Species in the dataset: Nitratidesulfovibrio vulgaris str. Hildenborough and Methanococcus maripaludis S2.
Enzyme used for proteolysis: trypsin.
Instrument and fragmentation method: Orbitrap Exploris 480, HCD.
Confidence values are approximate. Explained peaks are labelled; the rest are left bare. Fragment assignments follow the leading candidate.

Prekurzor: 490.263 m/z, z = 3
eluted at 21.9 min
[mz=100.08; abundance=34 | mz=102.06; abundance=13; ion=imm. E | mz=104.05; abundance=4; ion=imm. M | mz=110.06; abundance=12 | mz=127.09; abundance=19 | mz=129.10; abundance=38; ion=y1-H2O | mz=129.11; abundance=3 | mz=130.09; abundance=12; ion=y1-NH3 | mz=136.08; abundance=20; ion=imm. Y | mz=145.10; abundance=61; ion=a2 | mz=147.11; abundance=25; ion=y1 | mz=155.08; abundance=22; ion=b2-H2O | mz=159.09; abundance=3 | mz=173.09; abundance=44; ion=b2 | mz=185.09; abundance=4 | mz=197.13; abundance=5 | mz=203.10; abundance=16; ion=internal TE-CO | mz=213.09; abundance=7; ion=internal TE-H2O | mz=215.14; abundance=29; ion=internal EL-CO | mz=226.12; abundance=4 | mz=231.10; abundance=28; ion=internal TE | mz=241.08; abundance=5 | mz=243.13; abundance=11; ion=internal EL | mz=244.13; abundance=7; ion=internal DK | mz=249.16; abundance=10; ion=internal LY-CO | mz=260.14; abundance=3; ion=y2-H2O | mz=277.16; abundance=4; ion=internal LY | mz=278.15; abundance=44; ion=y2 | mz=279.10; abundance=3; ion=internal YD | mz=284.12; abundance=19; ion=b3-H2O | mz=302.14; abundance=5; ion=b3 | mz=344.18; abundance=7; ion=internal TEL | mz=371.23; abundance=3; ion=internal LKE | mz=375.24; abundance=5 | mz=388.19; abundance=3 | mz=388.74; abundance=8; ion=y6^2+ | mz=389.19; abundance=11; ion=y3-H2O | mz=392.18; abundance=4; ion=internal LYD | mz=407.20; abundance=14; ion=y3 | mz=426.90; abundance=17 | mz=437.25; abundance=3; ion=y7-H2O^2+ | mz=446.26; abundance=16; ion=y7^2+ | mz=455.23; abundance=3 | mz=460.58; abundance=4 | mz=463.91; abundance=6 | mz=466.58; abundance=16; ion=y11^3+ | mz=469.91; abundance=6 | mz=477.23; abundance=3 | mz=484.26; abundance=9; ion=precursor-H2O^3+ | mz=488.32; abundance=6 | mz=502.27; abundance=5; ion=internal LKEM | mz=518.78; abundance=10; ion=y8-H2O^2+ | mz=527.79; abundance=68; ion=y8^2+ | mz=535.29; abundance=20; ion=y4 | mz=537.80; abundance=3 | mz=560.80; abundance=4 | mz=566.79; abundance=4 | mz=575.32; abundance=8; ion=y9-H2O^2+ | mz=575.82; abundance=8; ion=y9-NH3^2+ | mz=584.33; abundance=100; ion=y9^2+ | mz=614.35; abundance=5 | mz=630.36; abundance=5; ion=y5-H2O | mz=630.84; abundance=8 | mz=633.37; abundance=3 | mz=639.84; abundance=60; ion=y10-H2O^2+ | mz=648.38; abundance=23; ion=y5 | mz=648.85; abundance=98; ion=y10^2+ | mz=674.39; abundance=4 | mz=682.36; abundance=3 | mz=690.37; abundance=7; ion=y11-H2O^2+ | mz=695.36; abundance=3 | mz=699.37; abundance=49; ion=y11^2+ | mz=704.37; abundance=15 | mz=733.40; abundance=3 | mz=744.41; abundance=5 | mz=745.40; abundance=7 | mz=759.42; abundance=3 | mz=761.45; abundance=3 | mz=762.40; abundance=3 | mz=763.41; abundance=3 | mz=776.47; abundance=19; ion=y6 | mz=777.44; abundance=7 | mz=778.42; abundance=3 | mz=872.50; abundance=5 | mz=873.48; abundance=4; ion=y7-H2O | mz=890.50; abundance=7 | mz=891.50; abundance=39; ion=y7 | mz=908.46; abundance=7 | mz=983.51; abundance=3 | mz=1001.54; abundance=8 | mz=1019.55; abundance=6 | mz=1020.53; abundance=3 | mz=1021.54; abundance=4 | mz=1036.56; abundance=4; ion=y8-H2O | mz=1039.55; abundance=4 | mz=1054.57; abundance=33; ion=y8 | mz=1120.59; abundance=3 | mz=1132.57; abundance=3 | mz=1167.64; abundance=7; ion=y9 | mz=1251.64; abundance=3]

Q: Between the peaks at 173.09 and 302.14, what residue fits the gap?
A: The match is glutamate (E): gap 129.05, residue mass 129.04.

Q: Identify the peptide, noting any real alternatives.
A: ATELYDKLKEMK
Confidence in the match: 99%